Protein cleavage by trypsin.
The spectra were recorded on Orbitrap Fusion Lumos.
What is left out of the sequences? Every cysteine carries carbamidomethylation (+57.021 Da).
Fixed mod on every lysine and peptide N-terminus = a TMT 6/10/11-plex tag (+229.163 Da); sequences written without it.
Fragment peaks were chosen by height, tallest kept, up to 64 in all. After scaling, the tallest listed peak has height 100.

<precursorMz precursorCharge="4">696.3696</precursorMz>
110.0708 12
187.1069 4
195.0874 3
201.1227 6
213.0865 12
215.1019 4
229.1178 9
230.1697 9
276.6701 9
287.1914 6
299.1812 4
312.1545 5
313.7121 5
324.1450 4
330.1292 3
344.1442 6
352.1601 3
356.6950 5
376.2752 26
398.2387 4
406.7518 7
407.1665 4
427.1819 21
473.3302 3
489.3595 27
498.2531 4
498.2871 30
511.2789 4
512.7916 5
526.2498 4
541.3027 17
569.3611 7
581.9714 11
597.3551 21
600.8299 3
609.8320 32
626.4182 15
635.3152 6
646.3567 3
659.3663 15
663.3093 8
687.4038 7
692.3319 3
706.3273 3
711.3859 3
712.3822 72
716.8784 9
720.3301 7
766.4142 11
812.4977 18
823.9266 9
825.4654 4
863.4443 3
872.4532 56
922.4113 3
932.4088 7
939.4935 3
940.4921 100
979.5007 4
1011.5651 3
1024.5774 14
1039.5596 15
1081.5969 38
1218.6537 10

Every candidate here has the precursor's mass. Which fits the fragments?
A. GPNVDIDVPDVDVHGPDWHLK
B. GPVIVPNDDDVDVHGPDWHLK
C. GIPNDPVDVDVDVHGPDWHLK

Option A: GPNVDIDVPDVDVHGPDWHLK.

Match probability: 99%
Annotation: 940.4921 b7 | 712.3822 b5 | 872.4532 y13^2 | 1081.5969 y7 | 609.8320 y8^2 | 498.2871 b3 | 489.3595 y2 | 376.2752 y1 | 597.3551 b4 | 427.1819 int(DVPD) | 812.4977 y4 | 541.3027 y7^2 | 659.3663 y9^2 | 1039.5596 b8 | 626.4182 y3 | 1024.5774 y6 | 110.0708 imm(H) | 213.0865 int(PD) | 581.9714 y13^3 | 766.4142 y11^2 | 1218.6537 y8 | 230.1697 tag ion | 716.8784 y10^2 | 823.9266 y12^2 | 229.1178 int(DI) | 663.3093 int(PDVDVH) | 406.7518 y4^2 | 569.3611 a4 | 201.1227 int(DI-28) | 344.1442 int(DID) | 287.1914 b1 | 512.7916 y6^2 | 313.7121 y3^2 | 312.1545 int(DVP) | 407.1665 int(HGPD) | 526.2498 int(PDVDV) | 324.1450 int(WH) | 825.4654 b6 | 979.5007 y15^2 | 511.2789 y11^3 | 398.2387 y4-17^2 | 215.1019 int(VD) | 187.1069 int(VD-28) | 352.1601 int(DVH) | 600.8299 y8-18^2 | 330.1292 int(DVD) | 863.4443 y13-18^2 | 1011.5651 a8 | 195.0874 int(HG)